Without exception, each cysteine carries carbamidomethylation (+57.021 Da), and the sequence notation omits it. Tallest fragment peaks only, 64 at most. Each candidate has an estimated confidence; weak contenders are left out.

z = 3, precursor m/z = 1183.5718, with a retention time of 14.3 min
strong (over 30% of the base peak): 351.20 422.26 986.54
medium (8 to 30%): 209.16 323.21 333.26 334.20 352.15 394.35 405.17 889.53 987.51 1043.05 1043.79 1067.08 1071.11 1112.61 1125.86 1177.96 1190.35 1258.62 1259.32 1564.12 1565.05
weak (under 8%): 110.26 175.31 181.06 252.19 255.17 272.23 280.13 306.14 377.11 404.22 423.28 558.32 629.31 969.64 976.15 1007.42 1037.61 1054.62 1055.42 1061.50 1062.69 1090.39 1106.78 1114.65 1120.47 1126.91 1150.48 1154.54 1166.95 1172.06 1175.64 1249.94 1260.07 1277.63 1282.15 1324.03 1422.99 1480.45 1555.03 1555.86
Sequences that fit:
- VNHAPANAQEHEAARPSPQHQYQPPYASAQPR isolated at M+1 - tentative, 40%
- VNHAPAN[Deamidated]AQEHEAARPSPQHQYQPPYASAQPR - doubtful, 15%
- VNHAPANAQ[Deamidated]EHEAARPSPQHQYQPPYASAQPR - doubtful, 10%
- VNHAPANAQEHEAARPSPQ[Deamidated]HQYQPPYASAQPR - doubtful, 10%
Neutral mass: 3547.694 Da (M+1 peak)
Peak assignments, taking the likeliest candidate: y1 = 175.31 | y2 = 272.23 | y5 = 558.32 | y6 = 629.31 | y8 = 889.53 | y9 = 986.54 | y10 = 1114.65 | y11 = 1277.63 | y18(2+) = 1054.62 | y19(2+) = 1090.39 | y20(2+) = 1125.86 | y21(2+) = 1190.35 | y22(2+) = 1258.62 | y25(2+) = 1422.99 | y28(2+) = 1564.12 | y28(3+) = 1043.05 | y30(3+) = 1112.61 | y31(3+) = 1150.48 | b3 = 351.20 | b4 = 422.26 | y2-17 = 255.17 | b3-18 = 333.26 | b3-17 = 334.20 | b4-18 = 404.22 | b4-17 = 405.17 | a3 = 323.21 | a4 = 394.35 | H immonium = 110.26 | b3+i = 352.15 | b4+i = 423.28 | y9+i = 987.51

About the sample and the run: Sample from Escherichia coli. Recorded for this sample: material: cell pellet; medium: Mueller-Hinton II broth; time: overnight culture. The peptides result from digestion with trypsin. MS2 spectra: HCD, acquired on Orbitrap Fusion Lumos. Fragments were measured at unit resolution, so match them within 0.5 m/z.